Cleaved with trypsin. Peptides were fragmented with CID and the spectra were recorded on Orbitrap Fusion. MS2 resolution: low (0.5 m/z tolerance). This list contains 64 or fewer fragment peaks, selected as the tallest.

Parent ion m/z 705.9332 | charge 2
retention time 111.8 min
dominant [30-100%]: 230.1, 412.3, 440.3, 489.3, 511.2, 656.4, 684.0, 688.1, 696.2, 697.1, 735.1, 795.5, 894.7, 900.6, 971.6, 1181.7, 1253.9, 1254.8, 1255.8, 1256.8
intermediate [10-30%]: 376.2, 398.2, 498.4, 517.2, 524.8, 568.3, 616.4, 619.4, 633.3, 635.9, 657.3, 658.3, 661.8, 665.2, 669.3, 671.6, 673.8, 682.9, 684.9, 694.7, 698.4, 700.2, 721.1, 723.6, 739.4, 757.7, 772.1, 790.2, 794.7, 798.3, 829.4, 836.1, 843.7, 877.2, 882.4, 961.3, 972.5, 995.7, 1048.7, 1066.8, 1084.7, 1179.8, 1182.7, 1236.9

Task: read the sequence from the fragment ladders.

The 2+ precursor ion, m/z 705.9332, has neutral mass 1409.852 Da.

y ions, from the C-terminus, starting at water plus a proton (19.018):
y 517.2: +498.2 = an unresolved gap
y 616.4: +99.2 = V
y 843.7: +227.3 = possibly A + R, or L/I + N, or Q + V (order not shown)
y 900.6: +56.9 = G
y 971.6: +71.0 = A
y 1084.7: +113.1 = L/I
The last y ion falls 326.2 short of MH+, which corresponds to P with the terminal +229.16

Start at 1.007 (a proton) and follow the b series from the N-terminus:
b2 440.3: +439.3 = possibly L/I + P, after taking off the terminal +229.16 (order not shown)
b3 511.2: +70.9 = A
b4 568.3: +57.1 = G
b6 795.5: +227.2 = possibly A + R, or L/I + N, or Q + V (order not shown)
b7 894.7: +99.2 = V
b8 995.7: +101.0 = T
b9 1066.8: +71.1 = A
b10 1179.8: +113.0 = L/I
b11 1236.9: +57.1 = G
What remains between the final b ion and the whole peptide (MH+, less water)? 155.9 = R

Putting the steps together: [TMT6plex]-PLAG[227.2 Da]VTALGR. This is not a full sequence. L = Leu or Ile.

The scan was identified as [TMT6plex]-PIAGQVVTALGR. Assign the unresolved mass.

QV accounts for the 227.2 gap (calc. 227.127).
Peptide mass: 1409.856 Da (calculated).

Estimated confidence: secure
What each peak is:
y4-H2O	398.2
a2	412.3
b2	440.3
b3	511.2
y5	517.2
b4	568.3
y6	616.4
prec-H2O++	697.1
y7-NH3	698.4
b6	795.5
y8	843.7
b7	894.7
y9	900.6
y10	971.6
y10 M+1	972.5
b8	995.7
b9-H2O	1048.7
b9	1066.8
y11	1084.7
b10	1179.8
b11	1236.9